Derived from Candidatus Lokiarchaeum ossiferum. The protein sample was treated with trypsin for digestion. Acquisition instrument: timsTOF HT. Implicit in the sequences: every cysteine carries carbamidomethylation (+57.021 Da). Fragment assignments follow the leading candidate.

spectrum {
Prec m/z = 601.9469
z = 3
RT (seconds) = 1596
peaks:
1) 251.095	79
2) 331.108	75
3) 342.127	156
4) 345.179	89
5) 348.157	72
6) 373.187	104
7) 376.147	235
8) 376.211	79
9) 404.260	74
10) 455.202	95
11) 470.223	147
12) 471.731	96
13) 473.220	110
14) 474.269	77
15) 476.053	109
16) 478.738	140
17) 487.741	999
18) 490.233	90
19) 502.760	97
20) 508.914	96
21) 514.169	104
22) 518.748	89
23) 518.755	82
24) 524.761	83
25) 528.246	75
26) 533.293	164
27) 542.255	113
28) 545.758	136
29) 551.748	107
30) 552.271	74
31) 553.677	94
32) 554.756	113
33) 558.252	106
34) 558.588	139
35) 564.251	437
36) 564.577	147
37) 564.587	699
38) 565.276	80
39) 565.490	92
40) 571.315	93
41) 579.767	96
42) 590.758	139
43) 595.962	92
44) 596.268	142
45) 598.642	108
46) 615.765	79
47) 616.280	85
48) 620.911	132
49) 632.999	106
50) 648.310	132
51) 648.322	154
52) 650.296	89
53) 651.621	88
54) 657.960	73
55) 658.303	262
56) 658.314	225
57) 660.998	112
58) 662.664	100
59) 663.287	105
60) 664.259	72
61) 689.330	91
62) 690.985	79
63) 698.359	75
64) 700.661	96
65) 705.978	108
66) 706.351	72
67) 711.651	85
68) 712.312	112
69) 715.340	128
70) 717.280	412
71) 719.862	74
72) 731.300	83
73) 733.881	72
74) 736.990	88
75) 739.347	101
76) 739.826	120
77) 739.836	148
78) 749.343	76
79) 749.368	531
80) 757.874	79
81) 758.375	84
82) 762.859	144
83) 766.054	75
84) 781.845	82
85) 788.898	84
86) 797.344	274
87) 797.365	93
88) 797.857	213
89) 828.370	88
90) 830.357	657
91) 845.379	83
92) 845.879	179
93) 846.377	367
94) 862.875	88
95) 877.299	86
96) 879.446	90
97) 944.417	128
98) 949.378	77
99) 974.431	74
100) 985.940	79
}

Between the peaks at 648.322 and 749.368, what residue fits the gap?
The two peaks differ by 101.046; this matches threonine (T), residue mass 101.048.

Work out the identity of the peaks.
533.293: y(4)
648.322: y(5)
749.368: y(6)
487.741: y(8)^2
658.303: y(11)^2
739.836: y(12)^2
797.344: y(13)^2
845.879: y(14)^2
564.251: y(14)^3
715.340: b(6)
830.357: b(7)
478.738: y(8)-H2O^2
596.268: p-NH3^3
342.127: internal-PED
564.587: y(14)^3 13C

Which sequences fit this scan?
IPDYPEDPQTDEEKK
Confidence: 99%